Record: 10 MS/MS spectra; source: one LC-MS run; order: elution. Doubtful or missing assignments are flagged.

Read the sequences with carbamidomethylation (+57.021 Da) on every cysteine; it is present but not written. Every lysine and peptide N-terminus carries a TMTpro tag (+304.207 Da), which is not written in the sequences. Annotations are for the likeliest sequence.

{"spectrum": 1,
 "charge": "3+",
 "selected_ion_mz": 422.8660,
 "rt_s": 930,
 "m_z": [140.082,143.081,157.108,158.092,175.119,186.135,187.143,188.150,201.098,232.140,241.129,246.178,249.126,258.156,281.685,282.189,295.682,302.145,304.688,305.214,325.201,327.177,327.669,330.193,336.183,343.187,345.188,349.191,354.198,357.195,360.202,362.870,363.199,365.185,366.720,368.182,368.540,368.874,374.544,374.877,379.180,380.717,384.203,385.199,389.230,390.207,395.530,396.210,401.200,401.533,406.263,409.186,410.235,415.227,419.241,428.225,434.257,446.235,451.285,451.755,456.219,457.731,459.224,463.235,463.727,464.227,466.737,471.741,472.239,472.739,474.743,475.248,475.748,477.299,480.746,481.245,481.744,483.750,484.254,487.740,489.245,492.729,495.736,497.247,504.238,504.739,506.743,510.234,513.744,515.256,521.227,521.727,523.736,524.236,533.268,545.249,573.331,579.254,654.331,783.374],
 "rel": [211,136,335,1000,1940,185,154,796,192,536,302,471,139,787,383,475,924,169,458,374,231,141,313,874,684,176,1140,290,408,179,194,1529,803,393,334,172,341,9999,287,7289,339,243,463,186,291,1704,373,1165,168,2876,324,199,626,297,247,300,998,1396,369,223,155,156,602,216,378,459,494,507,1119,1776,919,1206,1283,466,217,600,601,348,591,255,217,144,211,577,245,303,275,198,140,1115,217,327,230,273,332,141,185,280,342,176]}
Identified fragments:
157.108: y1-H2O
158.092: y1-NH3
175.119: y1
258.156: y2-CH4SO
295.682: b2++
305.214: intact tag
330.193: b3-H3PO4++
345.188: y3-CH4SO
368.182: y6-H3PO4++
379.180: b3++
380.717: b4-H3PO4++
390.207: parent-H3PO4+++
401.533: parent-CH4SO+++
406.263: a1
409.186: y3
434.257: b1
446.235: y4-CH4SO
510.234: y4
573.331: b2-NH3
579.254: y5-H3PO4
Interpretation: ERS[Phospho]TSM[Oxidation]R (fairly high, 90%)
Mods: phosphorylation on S3 and oxidation on M6
Formula: C40[13C]7H85N14[15N]2O20PS
Calculated monoisotopic mass: 1265.5760 Da
Bonds covered: 5 of 6

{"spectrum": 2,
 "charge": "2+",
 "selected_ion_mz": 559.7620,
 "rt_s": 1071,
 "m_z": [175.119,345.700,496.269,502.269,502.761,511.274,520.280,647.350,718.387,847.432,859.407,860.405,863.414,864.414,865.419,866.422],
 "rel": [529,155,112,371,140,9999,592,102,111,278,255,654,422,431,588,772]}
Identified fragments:
175.119: y1
Interpretation: NS[Phospho]ASAER (very low, 30%); else NSAS[Phospho]AER (very low, 25%)
The doubt is over which residue is modified.

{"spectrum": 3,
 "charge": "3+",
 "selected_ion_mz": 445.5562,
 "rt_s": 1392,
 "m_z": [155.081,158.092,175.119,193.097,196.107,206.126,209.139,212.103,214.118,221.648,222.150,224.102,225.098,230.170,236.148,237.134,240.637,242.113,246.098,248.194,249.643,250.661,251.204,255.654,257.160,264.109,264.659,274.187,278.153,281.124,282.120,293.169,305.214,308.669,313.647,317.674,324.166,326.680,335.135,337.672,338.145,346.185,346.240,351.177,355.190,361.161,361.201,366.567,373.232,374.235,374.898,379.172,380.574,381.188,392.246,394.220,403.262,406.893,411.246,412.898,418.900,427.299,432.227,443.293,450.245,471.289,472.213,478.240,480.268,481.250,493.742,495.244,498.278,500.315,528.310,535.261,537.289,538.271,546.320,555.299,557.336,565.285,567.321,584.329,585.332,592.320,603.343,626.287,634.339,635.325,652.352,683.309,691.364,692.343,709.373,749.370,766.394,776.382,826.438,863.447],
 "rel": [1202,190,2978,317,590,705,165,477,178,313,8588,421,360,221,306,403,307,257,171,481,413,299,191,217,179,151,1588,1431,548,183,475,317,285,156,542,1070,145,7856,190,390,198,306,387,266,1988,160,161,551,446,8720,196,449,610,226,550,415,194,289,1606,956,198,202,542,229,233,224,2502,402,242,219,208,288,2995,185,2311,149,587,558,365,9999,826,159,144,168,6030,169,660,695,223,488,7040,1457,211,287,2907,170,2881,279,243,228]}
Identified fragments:
155.081: internal-PG
158.092: y1-NH3
175.119: y1
206.126: y3++
209.139: internal-HV-CO
212.103: internal-PGG
224.102: internal-PGS-H2O
225.098: internal-SH
237.134: internal-HV
240.637: y4-H2O++
242.113: internal-PGS
249.643: y4++
257.160: y2-NH3
264.109: internal-GSH-H2O
274.187: y2
278.153: y5++
282.120: internal-GSH
305.214: intact tag
317.674: y6-H2O++
324.166: internal-SHV
326.680: y6++
346.185: y7-H2O++
355.190: y7++
379.172: internal-PGSH
381.188: internal-GSHV
394.220: y3-NH3
411.246: y3
412.898: parent-H3PO4+++
432.227: y9++
471.289: b2-H3PO4
472.213: b1
478.240: internal-PGSHV
480.268: y4-H2O
481.250: y4-NH3
498.278: y4
528.310: b3-H3PO4
537.289: y5-H2O
538.271: y5-NH3
555.299: y5
585.332: b4-H3PO4
626.287: b3
634.339: y6-H2O
635.325: y6-NH3
652.352: y6
683.309: b4
691.364: y7-H2O
692.343: y7-NH3
709.373: y7
749.370: y8-NH3
766.394: y8
826.438: b7-H3PO4
863.447: y9
Interpretation: S[Phospho]PGGPGSHVR (high, 99%)
Mods: phosphorylation on S1
Formula: C47[13C]7H89N16[15N]2O19P
Calculated monoisotopic mass: 1333.6465 Da
Bonds covered: 9 of 9

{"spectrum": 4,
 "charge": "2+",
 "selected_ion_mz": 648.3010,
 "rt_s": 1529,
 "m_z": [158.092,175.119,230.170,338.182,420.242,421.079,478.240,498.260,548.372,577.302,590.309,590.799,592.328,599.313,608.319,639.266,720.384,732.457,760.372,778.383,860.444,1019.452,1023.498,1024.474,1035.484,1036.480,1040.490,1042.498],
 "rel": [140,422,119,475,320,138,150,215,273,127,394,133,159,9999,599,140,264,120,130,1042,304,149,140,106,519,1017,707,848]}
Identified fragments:
158.092: y1-NH3
175.119: y1
338.182: y2
420.242: b1
478.240: y4-H3PO4
592.328: b3
599.313: parent-H3PO4++
720.384: b4
778.383: y7-H3PO4
860.444: b6-H3PO4
1023.498: b7-H3PO4
Interpretation: DATQAS[Phospho]YR (high, 99%)
Mods: phosphorylation on S6
Formula: C45[13C]7H84N13[15N]2O21P
Calculated monoisotopic mass: 1294.5879 Da
Bonds covered: 5 of 7

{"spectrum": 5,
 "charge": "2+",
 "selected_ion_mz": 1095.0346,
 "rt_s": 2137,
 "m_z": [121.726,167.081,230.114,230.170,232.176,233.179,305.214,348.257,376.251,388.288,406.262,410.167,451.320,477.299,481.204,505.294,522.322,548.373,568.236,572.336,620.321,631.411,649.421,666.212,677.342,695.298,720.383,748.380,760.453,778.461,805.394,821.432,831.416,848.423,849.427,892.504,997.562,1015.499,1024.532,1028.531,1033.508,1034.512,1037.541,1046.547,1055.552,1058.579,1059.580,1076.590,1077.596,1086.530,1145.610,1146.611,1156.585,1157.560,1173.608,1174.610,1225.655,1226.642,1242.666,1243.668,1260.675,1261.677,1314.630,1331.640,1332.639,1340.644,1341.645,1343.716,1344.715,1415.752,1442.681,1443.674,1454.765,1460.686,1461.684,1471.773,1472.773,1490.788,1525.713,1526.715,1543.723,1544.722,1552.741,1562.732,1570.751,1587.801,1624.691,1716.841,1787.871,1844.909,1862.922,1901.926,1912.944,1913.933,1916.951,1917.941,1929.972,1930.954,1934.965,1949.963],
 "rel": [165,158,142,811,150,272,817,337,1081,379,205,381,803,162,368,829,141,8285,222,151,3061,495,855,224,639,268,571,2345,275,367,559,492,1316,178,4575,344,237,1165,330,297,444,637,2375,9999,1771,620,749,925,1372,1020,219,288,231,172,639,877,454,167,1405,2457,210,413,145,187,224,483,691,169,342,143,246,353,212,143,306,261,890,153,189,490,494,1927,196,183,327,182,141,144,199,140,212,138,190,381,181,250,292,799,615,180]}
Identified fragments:
230.114: internal-GAT
305.214: intact tag
348.257: a1
376.251: b1
451.320: y1
477.299: a2
505.294: b2
548.373: y2
620.321: b3
631.411: y3-H2O
649.421: y3
677.342: b4
720.383: a5
748.380: b5
760.453: y4-H2O
778.461: y4
821.432: a6
831.416: b6-H2O
849.427: b6
892.504: y5
1015.499: b8-H3PO4
1058.579: y7-H2O
1059.580: y7-H2O iso1
1076.590: y7
1086.530: parent-NH3++
1145.610: y8-H3PO4
1146.611: y8-H3PO4 iso1
1242.666: y9-H3PO4
1340.644: y9
1341.645: y9 iso1
1343.716: y10-H3PO4
1442.681: b12-H3PO4
1443.674: b12-H3PO4 iso1
1471.773: y12-H3PO4
1543.723: b13-H3PO4
Interpretation: AEDGATPS[Phospho]PSNETPK (fairly high, 85%); else AEDGATPSPS[Phospho]NETPK (very low, 15%)
The doubt is over which residue is modified.
Mods: phosphorylation on S8
Formula: C77[13C]14H148N19[15N]4O36P
Calculated monoisotopic mass: 2188.0546 Da
Bonds covered: 12 of 14

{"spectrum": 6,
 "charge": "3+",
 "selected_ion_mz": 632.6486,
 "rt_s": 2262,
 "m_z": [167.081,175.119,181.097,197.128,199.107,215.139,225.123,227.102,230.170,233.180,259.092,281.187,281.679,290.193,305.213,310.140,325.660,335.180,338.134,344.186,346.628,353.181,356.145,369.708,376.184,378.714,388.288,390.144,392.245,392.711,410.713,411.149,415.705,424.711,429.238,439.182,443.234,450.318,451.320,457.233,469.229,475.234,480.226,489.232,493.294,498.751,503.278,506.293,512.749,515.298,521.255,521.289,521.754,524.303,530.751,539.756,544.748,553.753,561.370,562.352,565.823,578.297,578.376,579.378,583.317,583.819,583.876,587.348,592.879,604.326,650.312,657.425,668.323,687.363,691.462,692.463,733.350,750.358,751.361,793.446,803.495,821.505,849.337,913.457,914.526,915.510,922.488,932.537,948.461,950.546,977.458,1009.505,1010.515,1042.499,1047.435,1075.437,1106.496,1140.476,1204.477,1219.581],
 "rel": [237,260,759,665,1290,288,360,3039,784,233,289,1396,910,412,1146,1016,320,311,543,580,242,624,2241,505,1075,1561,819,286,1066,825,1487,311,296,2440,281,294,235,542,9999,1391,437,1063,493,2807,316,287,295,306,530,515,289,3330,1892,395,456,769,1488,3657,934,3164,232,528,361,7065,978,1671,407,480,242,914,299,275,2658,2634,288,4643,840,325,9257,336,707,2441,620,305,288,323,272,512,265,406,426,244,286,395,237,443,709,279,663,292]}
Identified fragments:
199.107: internal-PE-CO
227.102: internal-PE
259.092: internal-EE
281.679: y2-NH3++
290.193: y2++
305.213: intact tag
338.134: internal-PEE-H2O
356.145: internal-PEE
392.245: b1
451.320: y1
469.229: internal-PEEL
493.294: a2
503.278: b2-H2O
515.298: y6-H2O++
521.289: b2
524.303: y6++
561.370: y2-H2O
562.352: y2-NH3
565.823: y7-H3PO4++
579.378: y2
604.326: b3-CH4SO
650.312: b3-H2O
668.323: b3
692.463: y3
751.361: b4-H3PO4
803.495: y4-H2O
821.505: y4
849.337: b4
932.537: y5-H2O
950.546: y5
977.458: b6-H3PO4
1047.435: a6
1075.437: b6
1106.496: b7-H3PO4
1140.476: b7-CH4SO
1204.477: b7
1219.581: b8-H3PO4
Interpretation: SEM[Oxidation]T[Phospho]PEELQK (high, 99%)
Mods: oxidation on M3 and phosphorylation on T4
Formula: C65[13C]14H133N14[15N]4O30PS
Calculated monoisotopic mass: 1894.9244 Da
Bonds covered: 9 of 9

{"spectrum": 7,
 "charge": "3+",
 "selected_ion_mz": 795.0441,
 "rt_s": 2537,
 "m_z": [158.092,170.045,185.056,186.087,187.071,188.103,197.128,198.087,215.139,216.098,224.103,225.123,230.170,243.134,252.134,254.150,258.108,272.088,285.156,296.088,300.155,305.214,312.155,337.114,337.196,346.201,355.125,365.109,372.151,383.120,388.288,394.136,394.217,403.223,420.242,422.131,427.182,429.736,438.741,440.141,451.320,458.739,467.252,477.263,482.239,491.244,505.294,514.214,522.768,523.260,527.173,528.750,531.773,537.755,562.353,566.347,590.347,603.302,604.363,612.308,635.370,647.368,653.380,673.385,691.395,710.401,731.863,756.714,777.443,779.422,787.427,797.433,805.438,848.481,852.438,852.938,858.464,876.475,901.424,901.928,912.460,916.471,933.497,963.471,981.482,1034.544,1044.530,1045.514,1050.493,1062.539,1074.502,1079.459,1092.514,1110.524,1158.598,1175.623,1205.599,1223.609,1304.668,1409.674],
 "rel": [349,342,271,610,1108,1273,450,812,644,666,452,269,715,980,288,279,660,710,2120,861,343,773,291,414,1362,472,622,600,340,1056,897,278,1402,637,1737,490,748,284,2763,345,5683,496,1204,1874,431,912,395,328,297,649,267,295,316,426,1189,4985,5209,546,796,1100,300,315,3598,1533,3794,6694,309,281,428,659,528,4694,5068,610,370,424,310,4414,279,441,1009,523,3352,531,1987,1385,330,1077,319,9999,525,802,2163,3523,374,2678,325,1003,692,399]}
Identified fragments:
158.092: internal-NA-CO
186.087: internal-NA
187.071: internal-GE
188.103: internal-TN-CO
197.128: internal-LT-H2O
198.087: internal-TN-H2O
215.139: internal-LT
216.098: internal-TN
225.123: internal-EL-H2O
243.134: internal-EL
258.108: internal-AGE
300.155: internal-GEL
305.214: intact tag
372.151: internal-NAGE
420.242: b1
451.320: y1
477.263: b2
491.244: y7-H3PO4++
562.353: a3
566.347: y2
590.347: b3
612.308: y9-H3PO4++
635.370: y3-H2O
653.380: y3
673.385: b4-H2O
691.395: b4
710.401: y4
777.443: a5
779.422: y5-H2O
787.427: b5-H2O
797.433: y5
805.438: b5
848.481: a6
858.464: b6-H2O
876.475: b6
912.460: y6
916.471: b7-NH3
933.497: b7
981.482: y7-H3PO4
1034.544: a8
1044.530: b8-H2O
1045.514: b8-NH3
1062.539: b8
1079.459: y7
1110.524: y8-H3PO4
1158.598: b9-NH3
1175.623: b9
1223.609: y9-H3PO4
1304.668: b10
1409.674: y11-H3PO4
Interpretation: DGLTNAGELES[Phospho]DSGSDK (high, 99%)
Mods: phosphorylation on S11
Formula: C82[13C]14H158N21[15N]4O42P
Calculated monoisotopic mass: 2382.1085 Da
Bonds covered: 16 of 16

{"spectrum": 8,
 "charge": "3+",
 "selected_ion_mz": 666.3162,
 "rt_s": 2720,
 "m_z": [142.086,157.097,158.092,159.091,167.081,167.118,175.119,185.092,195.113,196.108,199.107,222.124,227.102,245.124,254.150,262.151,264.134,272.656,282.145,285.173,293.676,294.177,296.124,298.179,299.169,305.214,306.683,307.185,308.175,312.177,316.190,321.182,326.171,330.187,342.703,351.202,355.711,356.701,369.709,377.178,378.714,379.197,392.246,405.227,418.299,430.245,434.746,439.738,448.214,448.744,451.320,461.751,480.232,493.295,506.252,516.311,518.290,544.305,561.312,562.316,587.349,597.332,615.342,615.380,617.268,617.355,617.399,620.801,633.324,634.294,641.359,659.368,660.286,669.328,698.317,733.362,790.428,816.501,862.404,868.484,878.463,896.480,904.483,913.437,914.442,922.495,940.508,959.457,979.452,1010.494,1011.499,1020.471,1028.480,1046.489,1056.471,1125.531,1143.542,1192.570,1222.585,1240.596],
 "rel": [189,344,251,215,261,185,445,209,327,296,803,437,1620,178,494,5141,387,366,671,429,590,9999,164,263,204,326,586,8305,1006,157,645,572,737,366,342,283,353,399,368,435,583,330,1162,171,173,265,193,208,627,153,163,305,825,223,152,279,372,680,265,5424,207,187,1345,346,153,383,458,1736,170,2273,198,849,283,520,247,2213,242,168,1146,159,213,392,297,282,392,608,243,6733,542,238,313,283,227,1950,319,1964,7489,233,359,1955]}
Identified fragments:
157.097: internal-PS-CO
158.092: y1-NH3
159.091: immonium W
167.081: internal-PS-H2O
167.118: internal-PP-CO
175.119: y1
185.092: internal-PS
195.113: internal-PP
199.107: internal-PE-CO
227.102: internal-PE
245.124: y2-NH3
262.151: y2
264.134: internal-PPS-H2O
282.145: internal-PPS
305.214: intact tag
326.171: internal-PEV
377.178: y3
379.197: internal-PPPS
392.246: b1
448.214: y4
480.232: y8++
493.295: b2
562.316: b3-H3PO4
617.268: y5-NH3
620.801: y11++
634.294: y5
659.368: b4-H3PO4
660.286: b3
669.328: y12++
698.317: internal-PEVWAD
733.362: y6
862.404: y7
940.508: b7-H3PO4
959.457: y8
1020.471: b7-H2O
1028.480: y9-H2O
1046.489: y9
1125.531: y10-H2O
1143.542: y10
1222.585: y11-H2O
1240.596: y11
Interpretation: STS[Phospho]PPPSPEVWADSR (high, 98%)
Mods: phosphorylation on S3
Formula: C78[13C]7H131N20[15N]2O31P
Calculated monoisotopic mass: 1995.9264 Da
Bonds covered: 14 of 14

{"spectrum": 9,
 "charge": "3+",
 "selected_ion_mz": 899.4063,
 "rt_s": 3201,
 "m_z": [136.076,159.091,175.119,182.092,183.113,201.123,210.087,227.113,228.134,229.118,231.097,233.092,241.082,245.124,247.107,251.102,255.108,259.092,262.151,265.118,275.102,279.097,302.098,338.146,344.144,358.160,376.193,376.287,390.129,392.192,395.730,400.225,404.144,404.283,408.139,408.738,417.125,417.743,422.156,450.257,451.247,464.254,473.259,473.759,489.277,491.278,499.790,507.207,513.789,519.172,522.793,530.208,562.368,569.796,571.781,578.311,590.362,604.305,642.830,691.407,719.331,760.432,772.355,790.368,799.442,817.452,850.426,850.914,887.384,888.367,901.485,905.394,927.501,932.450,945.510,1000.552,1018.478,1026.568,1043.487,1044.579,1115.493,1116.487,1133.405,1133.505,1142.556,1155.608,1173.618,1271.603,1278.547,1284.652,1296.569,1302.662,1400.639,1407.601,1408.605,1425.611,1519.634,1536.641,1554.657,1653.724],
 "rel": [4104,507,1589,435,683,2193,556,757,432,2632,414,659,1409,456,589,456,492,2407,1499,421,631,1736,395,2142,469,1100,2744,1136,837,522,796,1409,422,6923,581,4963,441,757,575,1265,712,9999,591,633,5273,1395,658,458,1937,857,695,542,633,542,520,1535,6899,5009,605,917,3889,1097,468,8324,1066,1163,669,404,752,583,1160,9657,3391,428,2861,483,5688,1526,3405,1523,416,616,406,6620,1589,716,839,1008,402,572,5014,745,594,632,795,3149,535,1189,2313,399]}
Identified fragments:
136.076: immonium Y
159.091: immonium W
175.119: y1
201.123: internal-VE-CO
228.134: internal-QV
229.118: internal-VE
231.097: internal-EE-CO
241.082: internal-EE-H2O
245.124: y2-NH3
251.102: internal-YD-CO
259.092: internal-EE
262.151: y2
279.097: internal-YD
302.098: internal-DAD
344.144: internal-DLD
358.160: internal-VEE
376.193: y3
376.287: a1
390.129: internal-EYD-H2O
404.144: internal-EEY-H2O
404.283: b1
408.139: internal-EYD
417.125: internal-DADD
422.156: internal-EEY
489.277: y4
507.207: internal-YDLD
562.368: a2
590.362: b2
604.305: y5
691.407: b3
719.331: y6
760.432: b4-H3PO4
772.355: y7-H2O
790.368: y7
817.452: b5-H3PO4
887.384: y8-H2O
888.367: y8-NH3
905.394: y8
945.510: b6-H3PO4
1018.478: y9
1043.487: b6
1044.579: b7-H3PO4
1115.493: y10-H2O
1116.487: y10-NH3
1133.505: y10
1142.556: b7
1173.618: b8-H3PO4
1271.603: b8
1278.547: y11-H2O
1296.569: y11
1302.662: b9-H3PO4
1400.639: b9
1407.601: y12-H2O
1408.605: y12-H2O iso1
1425.611: y12
1536.641: y13-H2O
1554.657: y13
1653.724: y14
Interpretation: VWTS[Phospho]GQVEEYDLDADDINSR (fairly high, 95%)
Mods: phosphorylation on S4
Formula: C106[13C]7H172N27[15N]2O45P
Calculated monoisotopic mass: 2695.1975 Da
Bonds covered: 17 of 19

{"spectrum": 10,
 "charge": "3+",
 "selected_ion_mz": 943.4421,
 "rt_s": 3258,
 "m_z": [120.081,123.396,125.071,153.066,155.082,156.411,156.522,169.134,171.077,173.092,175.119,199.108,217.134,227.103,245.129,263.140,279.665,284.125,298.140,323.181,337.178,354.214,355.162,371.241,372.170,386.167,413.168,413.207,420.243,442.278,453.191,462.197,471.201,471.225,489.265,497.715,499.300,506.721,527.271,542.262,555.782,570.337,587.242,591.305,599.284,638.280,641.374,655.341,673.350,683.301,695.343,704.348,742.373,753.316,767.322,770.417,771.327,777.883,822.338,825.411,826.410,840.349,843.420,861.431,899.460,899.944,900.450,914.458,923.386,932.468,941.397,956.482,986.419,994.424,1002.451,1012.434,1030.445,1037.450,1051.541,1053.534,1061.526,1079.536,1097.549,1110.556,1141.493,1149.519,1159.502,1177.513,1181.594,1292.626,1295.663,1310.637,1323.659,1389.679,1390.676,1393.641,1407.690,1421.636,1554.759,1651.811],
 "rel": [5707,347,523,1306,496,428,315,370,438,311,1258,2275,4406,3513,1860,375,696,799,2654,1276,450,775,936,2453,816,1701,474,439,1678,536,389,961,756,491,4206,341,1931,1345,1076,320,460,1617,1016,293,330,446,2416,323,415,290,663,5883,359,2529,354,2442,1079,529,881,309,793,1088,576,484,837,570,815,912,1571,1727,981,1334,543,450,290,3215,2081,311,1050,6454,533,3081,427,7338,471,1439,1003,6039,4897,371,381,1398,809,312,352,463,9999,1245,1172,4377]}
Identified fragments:
120.081: immonium F
155.082: internal-GP
173.092: internal-TA
175.119: y1
199.108: internal-PE-CO
217.134: internal-FP-CO
227.103: internal-PE
245.129: internal-FP
284.125: internal-PGE
298.140: internal-PEA
354.214: y3-NH3
355.162: internal-PEAG
371.241: y3
413.168: internal-PGEE
420.243: b1
442.278: y4
471.225: internal-PFPE
489.265: b2-H3PO4
499.300: y5
527.271: y11++
542.262: internal-PFPEA
555.782: y12++
570.337: y6
587.242: b2
591.305: y13++
599.284: internal-PFPEAG
641.374: y7
673.350: b4-H3PO4
695.343: y15-H2O++
704.348: y15++
753.316: b4-H2O
770.417: y8
771.327: b4
777.883: y16++
826.410: y17++
840.349: b5-H2O
861.431: b6-H3PO4
899.460: y9
899.944: y18++
900.450: y18++ iso1
932.468: b7-H3PO4
941.397: b6-H2O
956.482: y10
1002.451: a7
1012.434: b7-H2O
1030.445: b7
1053.534: y11
1079.536: b8-H3PO4
1110.556: y12
1149.519: a8
1159.502: b8-H2O
1177.513: b8
1181.594: y13
1292.626: y14-H2O
1310.637: y14
1323.659: b10-H3PO4
1389.679: y15-H2O
1390.676: y15-NH3
1393.641: a10
1407.690: y15
1421.636: b10
1554.759: y16
1651.811: y17
Interpretation: DS[Phospho]PSSTAFPFPEAGPGEEAAGAPVR (high, 99%)
Mods: phosphorylation on S2
Formula: C115[13C]7H184N29[15N]2O44P
Calculated monoisotopic mass: 2827.3027 Da
Bonds covered: 20 of 24

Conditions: The origin of the sample is Homo sapiens. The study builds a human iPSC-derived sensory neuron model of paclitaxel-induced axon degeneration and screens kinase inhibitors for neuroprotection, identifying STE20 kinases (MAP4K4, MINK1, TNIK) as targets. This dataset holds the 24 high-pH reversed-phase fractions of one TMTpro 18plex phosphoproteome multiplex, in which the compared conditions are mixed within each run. Sample conditions: run type: fraction series; extract: Fe-NTA phosphopeptide enrichment; fraction: 19. Enzyme used for proteolysis: trypsin. Spectra from Orbitrap Ascend, fragmentation method HCD.